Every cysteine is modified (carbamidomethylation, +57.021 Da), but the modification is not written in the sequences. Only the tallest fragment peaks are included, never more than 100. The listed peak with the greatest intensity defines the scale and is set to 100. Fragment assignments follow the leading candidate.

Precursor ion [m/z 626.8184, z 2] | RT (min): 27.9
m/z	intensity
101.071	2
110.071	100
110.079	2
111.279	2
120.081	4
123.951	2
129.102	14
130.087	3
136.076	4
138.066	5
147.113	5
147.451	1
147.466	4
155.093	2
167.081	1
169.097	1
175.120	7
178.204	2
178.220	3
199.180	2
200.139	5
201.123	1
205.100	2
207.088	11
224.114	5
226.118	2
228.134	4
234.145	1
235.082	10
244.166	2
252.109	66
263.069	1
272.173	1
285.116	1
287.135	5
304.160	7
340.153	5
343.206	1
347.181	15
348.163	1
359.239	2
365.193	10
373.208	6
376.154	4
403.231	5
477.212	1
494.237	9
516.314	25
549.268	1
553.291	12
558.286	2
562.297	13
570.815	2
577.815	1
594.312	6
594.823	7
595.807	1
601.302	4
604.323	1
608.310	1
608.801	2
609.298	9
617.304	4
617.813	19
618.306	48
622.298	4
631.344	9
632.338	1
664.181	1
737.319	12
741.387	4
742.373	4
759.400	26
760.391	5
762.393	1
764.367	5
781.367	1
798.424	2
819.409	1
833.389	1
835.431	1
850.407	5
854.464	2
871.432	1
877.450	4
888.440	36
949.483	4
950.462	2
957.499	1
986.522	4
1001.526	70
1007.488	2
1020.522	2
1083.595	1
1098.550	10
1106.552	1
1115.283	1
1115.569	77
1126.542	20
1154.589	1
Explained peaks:
304.160: y2
403.231: y3
516.314: y4
631.344: y5
759.400: y6
888.440: y7
1001.526: y8
1115.569: y9
558.286: y9^2
252.109: b2
365.193: b3
494.237: b4
622.298: b5
737.319: b6
850.407: b7
949.483: b8
553.291: b9^2
287.135: y2-NH3
741.387: y6-H2O
742.373: y6-NH3
1098.550: y9-NH3
235.082: b2-NH3
347.181: b3-H2O
348.163: b3-NH3
477.212: b4-NH3
833.389: b7-NH3
224.114: a2
617.813: precursor-H2O^2
618.306: precursor-NH3^2
200.139: internal-NL-CO
228.134: internal-NL
101.071: imm(Q)
110.071: imm(H)
632.338: y5 isotope
760.391: y6 isotope
Suggested sequence: HNLEQDLVRE, probability 0.99
PTMs: none
Explained intensity: 74%
Cleavages seen: 9 of 9
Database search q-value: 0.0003
Neutral mass: 1251.622 Da
Termini: one end was not made by the enzyme

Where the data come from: Sample details: run type: standard; material: synthetic tryptic peptide pool. For these measurements the instrument was Orbitrap Fusion ETD and fragmentation was done by HCD. These are synthetic peptides, not a digest.